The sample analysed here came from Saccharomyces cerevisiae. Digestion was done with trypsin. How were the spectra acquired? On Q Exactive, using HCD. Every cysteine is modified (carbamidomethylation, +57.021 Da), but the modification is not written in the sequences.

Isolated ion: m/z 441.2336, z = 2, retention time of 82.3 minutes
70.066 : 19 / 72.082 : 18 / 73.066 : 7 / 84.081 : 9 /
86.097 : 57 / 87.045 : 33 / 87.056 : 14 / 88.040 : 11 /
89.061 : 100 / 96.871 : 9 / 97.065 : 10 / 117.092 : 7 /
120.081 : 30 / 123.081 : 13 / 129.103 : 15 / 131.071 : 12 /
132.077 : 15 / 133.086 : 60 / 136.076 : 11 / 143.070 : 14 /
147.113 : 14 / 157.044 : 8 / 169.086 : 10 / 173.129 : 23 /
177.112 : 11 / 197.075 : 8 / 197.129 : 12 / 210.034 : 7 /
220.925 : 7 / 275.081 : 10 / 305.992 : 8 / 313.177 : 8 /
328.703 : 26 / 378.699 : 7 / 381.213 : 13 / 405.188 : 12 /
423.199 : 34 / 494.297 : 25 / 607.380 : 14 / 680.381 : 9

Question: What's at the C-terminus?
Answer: Lysine (K)

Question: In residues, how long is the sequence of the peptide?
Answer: 7 residues long.

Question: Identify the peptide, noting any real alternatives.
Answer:
* NCILSFK | 0.98

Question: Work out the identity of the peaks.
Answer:
ion	m/z
y1	147.113
y3	381.213
y4	494.297
y5	607.380
b2	275.081
y1-H2O	129.103
a1	87.056
K-NH3 immonium	84.081
L/I immonium	86.097
F immonium	120.081